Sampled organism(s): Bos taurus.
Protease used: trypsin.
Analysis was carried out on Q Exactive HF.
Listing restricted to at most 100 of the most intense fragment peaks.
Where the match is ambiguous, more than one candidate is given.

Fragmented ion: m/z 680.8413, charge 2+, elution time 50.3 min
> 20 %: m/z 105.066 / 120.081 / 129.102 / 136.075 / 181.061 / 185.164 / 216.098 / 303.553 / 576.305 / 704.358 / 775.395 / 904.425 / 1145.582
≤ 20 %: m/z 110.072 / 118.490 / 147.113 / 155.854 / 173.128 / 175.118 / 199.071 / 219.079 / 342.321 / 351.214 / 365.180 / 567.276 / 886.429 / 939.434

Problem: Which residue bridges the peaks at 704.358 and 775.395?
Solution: The gap comes to 71.037. The residue that fits is alanine (A), residue mass 71.037.

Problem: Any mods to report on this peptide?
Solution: Yes, it bears dioxidation on W10.

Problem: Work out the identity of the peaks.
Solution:
147.113: y1
365.180: y2
704.358: y5
775.395: y6
904.425: y7
1145.582: y9
216.098: b2
129.102: y1-H2O
886.429: y7-H2O
199.071: b2-NH3

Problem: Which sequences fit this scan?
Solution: {"SQLQEAPLEW(+31.99)K": 0.90}

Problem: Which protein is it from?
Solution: Fibrinogen alpha chain (FGA, P02672), residues 242 to 252.

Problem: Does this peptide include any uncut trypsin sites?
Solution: Missed cleavages: none.

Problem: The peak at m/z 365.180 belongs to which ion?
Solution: Peak m/z 365.180 -> y2: the last 2 residues (WK), charge 1+.

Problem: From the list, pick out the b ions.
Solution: b2.